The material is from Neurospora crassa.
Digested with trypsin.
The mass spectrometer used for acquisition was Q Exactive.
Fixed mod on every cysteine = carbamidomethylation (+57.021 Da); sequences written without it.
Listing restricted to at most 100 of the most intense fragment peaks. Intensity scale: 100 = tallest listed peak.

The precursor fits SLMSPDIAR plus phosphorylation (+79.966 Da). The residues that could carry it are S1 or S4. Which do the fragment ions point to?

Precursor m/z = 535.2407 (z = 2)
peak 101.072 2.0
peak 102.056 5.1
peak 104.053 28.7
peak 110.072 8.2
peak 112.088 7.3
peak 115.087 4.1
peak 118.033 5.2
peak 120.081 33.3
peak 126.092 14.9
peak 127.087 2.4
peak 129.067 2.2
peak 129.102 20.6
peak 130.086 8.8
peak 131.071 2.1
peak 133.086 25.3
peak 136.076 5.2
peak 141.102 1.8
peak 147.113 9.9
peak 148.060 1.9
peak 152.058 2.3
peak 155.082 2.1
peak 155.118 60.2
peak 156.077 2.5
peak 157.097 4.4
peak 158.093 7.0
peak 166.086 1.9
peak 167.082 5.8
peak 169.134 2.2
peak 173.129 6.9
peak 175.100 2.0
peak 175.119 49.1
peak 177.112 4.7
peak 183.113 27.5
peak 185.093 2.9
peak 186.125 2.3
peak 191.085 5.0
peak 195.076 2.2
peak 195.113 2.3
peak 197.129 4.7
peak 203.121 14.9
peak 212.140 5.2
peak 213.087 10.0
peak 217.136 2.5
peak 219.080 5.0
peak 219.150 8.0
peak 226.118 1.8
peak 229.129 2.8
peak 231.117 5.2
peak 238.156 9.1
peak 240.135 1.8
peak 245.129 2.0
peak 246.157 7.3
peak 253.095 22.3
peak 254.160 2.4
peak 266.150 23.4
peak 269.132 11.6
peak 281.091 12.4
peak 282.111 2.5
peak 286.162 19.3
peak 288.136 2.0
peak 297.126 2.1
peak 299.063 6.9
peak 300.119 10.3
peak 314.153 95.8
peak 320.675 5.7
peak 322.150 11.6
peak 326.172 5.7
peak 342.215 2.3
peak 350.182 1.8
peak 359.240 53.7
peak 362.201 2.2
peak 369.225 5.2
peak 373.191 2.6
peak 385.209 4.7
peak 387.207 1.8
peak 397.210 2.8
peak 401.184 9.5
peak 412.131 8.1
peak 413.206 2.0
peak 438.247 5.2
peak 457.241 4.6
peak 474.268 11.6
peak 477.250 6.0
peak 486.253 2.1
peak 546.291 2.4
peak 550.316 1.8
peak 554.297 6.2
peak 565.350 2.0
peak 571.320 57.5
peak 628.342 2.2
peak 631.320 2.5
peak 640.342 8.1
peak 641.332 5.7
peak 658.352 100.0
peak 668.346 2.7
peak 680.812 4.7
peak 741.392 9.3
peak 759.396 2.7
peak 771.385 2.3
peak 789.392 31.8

The observation of b2 at 281.091, y6 at 658.352 and y7 at 789.392 is consistent with S1 and inconsistent with S4. It is on S1, making the peptide S(ph)LMSPDIAR.

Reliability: 99%
Peak annotations:
175.12,y1
246.16,y2
359.24,y3
474.27,y4
571.32,y5
286.16,y5++
658.35,y6
789.39,y7
281.09,b2
412.13,b3
158.09,y1-NH3
229.13,y2-NH3
342.22,y3-NH3
457.24,y4-NH3
554.30,y5-NH3
640.34,y6-H2O
641.33,y6-NH3
320.68,y6-H2O++
771.39,y7-H2O
183.11,b2-H3PO4
314.15,b3-H3PO4
401.18,b4-H3PO4
253.10,a2
486.25,parent-H3PO4++
157.10,internal SP-CO
167.08,internal SP-H2O
185.09,internal SP
191.09,internal MS-CO
213.09,internal PD
219.08,internal MS
282.11,internal SPD-H2O
300.12,internal SPD
326.17,internal PDI
397.21,internal PDIA
413.21,internal SPDI
104.05,immonium M
112.09,immonium R-NH3